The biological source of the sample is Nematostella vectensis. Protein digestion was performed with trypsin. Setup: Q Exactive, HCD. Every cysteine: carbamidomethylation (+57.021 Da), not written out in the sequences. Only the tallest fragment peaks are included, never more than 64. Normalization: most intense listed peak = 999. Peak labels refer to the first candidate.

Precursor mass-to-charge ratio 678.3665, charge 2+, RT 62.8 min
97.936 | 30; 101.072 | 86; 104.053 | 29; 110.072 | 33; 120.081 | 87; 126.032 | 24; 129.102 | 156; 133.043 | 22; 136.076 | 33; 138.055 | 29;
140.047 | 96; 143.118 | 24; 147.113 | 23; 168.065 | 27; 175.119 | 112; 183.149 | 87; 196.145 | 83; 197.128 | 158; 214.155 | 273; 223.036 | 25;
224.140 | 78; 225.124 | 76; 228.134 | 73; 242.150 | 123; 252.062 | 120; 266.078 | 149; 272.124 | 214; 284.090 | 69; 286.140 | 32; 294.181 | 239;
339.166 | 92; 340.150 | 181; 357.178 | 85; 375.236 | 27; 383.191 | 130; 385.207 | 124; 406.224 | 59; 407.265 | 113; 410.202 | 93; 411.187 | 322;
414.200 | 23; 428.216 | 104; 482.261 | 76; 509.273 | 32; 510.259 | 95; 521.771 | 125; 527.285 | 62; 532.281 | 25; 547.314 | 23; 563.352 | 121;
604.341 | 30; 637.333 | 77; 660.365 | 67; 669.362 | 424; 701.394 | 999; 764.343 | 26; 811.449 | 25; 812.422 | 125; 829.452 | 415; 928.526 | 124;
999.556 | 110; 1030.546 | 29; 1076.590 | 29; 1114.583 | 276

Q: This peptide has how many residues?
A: 13 residues long.

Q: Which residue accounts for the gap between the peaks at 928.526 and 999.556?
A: Subtraction gives 71.030, which matches the residue mass of alanine (A) (71.037).

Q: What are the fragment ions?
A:
* 101.072 = a1
* 175.119 = y1
* 214.155 = a2
* 224.140 = b2-H2O
* 225.124 = b2-NH3
* 228.134 = int VQ
* 242.150 = b2
* 286.140 = int DAV
* 339.166 = b3-H2O
* 340.150 = b3-NH3
* 357.178 = b3
* 375.236 = y3
* 406.224 = y8-H2O 2+
* 410.202 = b4-H2O
* 411.187 = b4-NH3
* 414.200 = int DAVQ
* 428.216 = b4
* 509.273 = b5-H2O
* 510.259 = b5-NH3
* 527.285 = b5
* 547.314 = y5
* 604.341 = y6
* 637.333 = b6-H2O
* 669.362 = p-H2O 2+
* 701.394 = y7
* 811.449 = y8-H2O
* 812.422 = y8-NH3
* 829.452 = y8
* 928.526 = y9
* 999.556 = y10
* 1114.583 = y11

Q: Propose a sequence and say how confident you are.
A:
#1 QLDAVQPGTASLR | 0.99

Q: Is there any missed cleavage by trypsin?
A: Zero missed sites.

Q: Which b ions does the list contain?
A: b2, b3, b4 and b5.

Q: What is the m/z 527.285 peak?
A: m/z 527.285 corresponds to b5, i.e. the first 5 residues (QLDAV), charge 1+.

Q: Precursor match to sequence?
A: Referenced to the computed m/z of 678.3675, the error is -1.5 ppm.